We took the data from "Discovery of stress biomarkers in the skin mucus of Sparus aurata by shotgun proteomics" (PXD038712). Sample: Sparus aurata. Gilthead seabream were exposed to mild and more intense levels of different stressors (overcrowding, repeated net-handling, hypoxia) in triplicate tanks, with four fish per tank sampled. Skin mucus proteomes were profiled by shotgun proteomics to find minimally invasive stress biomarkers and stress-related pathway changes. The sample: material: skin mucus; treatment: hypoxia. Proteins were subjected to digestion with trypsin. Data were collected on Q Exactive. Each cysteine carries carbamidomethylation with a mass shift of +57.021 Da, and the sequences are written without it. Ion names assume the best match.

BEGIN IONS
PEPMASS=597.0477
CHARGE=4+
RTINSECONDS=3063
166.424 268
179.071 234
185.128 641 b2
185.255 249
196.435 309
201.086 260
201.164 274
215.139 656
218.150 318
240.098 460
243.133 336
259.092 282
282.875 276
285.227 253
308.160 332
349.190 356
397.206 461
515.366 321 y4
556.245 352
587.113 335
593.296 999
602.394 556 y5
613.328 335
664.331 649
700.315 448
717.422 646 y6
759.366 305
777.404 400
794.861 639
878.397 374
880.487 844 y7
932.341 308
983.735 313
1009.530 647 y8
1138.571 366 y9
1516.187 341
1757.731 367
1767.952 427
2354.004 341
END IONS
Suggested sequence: LAEERYTQQQEEYDSVLRK
Est. probability: 0.90
Runners-up: none
Modifications: none
Calculated monoisotopic mass: 2384.1608 Da
Cleavages seen: 7 of 18
From protein: Desmoplakin b (LOC115591463, A0A671W225)
Residues: 1222-1240
Order taken from the database: L1-A2, E3-Q10, V16-K19